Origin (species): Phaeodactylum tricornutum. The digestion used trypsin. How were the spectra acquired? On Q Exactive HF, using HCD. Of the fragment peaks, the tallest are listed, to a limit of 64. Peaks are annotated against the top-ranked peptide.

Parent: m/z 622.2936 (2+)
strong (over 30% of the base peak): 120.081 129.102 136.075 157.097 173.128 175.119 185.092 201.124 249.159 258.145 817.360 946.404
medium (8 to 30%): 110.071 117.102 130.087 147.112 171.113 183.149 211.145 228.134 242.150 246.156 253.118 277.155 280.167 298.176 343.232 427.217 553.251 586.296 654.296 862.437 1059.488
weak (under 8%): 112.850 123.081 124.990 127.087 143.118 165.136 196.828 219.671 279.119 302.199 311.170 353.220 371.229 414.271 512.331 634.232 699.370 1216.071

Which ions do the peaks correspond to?
175.119  y1 +R
553.251  y4 +AC[+57.0215]F
654.296  y5 +T
817.360  y6 +Y
946.404  y7 +E
1059.488  y8 +L
185.092  b2 +SP
298.176  b3 +L
427.217  b4 +E
280.167  b3-18
157.097  a2
183.149  internal PL-28
211.145  internal PL
120.081  immonium F
136.075  immonium Y

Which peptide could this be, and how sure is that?
SPLEYTAC[+57.0215]FR
Estimated confidence: 0.99
Alternatives: -

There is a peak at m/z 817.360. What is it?
m/z 817.360 is assigned as y6, that is, the last 6 residues (YTACFR), charge 1+.

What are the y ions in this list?
y1, y4, y5, y6, y7 and y8.

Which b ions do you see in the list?
b2, b3 and b4.

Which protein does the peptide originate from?
Uncharacterized protein (PHATRDRAFT_43302, B7FRT1), residues 366 to 375.